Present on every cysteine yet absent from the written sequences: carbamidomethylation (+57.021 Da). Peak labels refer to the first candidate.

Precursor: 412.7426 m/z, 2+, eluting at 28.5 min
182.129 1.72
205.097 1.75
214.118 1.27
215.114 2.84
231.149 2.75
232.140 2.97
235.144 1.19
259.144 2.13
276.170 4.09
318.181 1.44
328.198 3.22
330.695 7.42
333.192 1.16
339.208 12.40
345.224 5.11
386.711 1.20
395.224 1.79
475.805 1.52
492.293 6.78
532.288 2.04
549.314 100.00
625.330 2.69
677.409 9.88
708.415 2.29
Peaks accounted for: y2 +GR = 232.140, y3 +I = 345.224, y4 +F = 492.293, y5 +G = 549.314, y6 +K = 677.409, y6 2+ = 339.208, b2 +FK = 276.170, b3 +G = 333.192, y2-NH3 = 215.114, y3-NH3 = 328.198, y5-NH3 = 532.288, y6-NH3 2+ = 330.695, b2-NH3 = 259.144, internal GF = 205.097, internal GFI = 318.181
Leading candidate: FKGFIGR (confidence 0.99)
PTMs: none; Calculated monoisotopic mass: 823.4705 Da; Explained intensity: 91%; Bonds covered: 5 of 6; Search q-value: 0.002; Protein's organism: Chaetomium thermophilum; Measured neutral mass: 823.471 Da; Peptide ends: one end was not made by the enzyme

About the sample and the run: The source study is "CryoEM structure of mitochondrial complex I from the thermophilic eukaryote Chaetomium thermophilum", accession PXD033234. Origin (species): Thermochaetoides thermophila. The sample: material: purified mitochondrial complex I. Digestion of the proteins employed trypsin. Instrument and fragmentation method: Orbitrap Fusion Lumos, HCD.